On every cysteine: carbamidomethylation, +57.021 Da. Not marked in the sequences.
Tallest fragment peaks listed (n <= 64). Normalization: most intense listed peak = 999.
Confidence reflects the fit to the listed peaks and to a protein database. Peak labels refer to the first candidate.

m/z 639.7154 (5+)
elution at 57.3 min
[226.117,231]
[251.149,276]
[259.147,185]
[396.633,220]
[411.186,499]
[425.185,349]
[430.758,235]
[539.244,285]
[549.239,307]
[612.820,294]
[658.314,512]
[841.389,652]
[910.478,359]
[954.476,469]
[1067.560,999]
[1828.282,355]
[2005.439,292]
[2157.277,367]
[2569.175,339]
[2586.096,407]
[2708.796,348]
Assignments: b7++ = 425.185, b9++ = 539.244, b5+ = 549.239, y6+ = 658.314
Best match: YGGRDYHLDEFEANKILHQHLGAPEER
How sure: weak
Alternative assignments: none

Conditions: Sample from Mus musculus. The proteins were cleaved with trypsin. Instrument | Q Exactive.